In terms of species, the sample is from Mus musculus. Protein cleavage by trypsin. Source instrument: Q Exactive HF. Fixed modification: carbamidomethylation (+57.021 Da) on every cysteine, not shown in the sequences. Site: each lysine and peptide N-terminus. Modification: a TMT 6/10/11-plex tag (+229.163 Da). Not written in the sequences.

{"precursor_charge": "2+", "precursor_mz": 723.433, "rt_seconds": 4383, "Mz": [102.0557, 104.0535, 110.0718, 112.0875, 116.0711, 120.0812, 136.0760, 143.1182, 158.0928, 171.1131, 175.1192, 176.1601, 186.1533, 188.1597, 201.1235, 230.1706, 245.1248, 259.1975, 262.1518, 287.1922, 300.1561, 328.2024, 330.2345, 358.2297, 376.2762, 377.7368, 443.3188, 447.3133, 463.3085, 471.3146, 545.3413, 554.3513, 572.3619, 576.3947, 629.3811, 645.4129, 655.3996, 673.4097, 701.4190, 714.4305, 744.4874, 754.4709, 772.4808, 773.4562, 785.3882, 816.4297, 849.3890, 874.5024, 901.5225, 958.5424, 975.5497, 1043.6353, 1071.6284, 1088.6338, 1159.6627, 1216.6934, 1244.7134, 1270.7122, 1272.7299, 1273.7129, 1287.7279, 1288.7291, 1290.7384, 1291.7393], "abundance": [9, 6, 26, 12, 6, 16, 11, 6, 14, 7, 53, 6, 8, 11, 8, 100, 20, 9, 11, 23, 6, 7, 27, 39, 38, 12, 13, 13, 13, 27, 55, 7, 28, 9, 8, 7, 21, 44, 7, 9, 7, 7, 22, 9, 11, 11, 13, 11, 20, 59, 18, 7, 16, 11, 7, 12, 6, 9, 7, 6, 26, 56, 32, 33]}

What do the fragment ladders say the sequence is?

With a charge of 2+, the precursor at m/z 723.433 amounts to 1444.851 Da as a neutral molecule.

y series (read from the C-terminus; start 19.018, water plus a proton):
y1 175.1192: +156.1014 = R
y2 262.1518: +87.0326 = S
y? 545.3413: +283.1895 = an open gap
y? 773.4562: +228.1149 = a mass that would fit D + L/I, or E + V
y? 874.5024: +101.0462 = T
y? 975.5497: +101.0473 = T
y? 1088.6338: +113.0841 = L/I
y? 1159.6627: +71.0289 = A
What is left from the last y ion to MH+: 286.20 = G with the terminal +229.16

Start at 1.007 (a proton) and follow the b series from the N-terminus:
b1 287.1922: +286.1849 = G with the terminal +229.16
b2 358.2297: +71.0375 = A
b3 471.3146: +113.0849 = L/I
b4 572.3619: +101.0473 = T
b5 673.4097: +101.0478 = T
b6 772.4808: +99.0711 = V
b7 901.5225: +129.0417 = E
b8 958.5424: +57.0199 = G
b9 1071.6284: +113.0860 = L/I
MH+ - H2O - last b ion: 356.22 = an open gap

Between the cleavages of b 1071.6284 and y 262.1518, by the precursor mass: 113.09 = L/I

Matched peptide: GALTTVEGLISR. Calculated mass: 1444.845 Da. The mass differences alone cannot distinguish L from I.

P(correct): 99%
Identified fragments:
102.0557,E immonium
112.0875,R-NH3 immonium
143.1182,internal GL-CO
158.0928,y1-NH3+
171.1131,internal GL
175.1192,y1+
201.1235,internal TV
230.1706,intact tag
245.1248,y2-NH3+
259.1975,a1+
262.1518,y2+
287.1922,b1+
300.1561,internal EGL
330.2345,a2+
358.2297,b2+
443.3188,a3+
471.3146,b3+
545.3413,y5+
554.3513,b4-H2O+
572.3619,b4+
645.4129,a5+
655.3996,b5-H2O+
673.4097,b5+
714.4305,prec-H2O++
744.4874,a6+
754.4709,b6-H2O+
772.4808,b6+
773.4562,y7+
874.5024,y8+
901.5225,b7+
958.5424,b8+
975.5497,y9+
1043.6353,a9+
1071.6284,b9+
1088.6338,y10+
1159.6627,y11+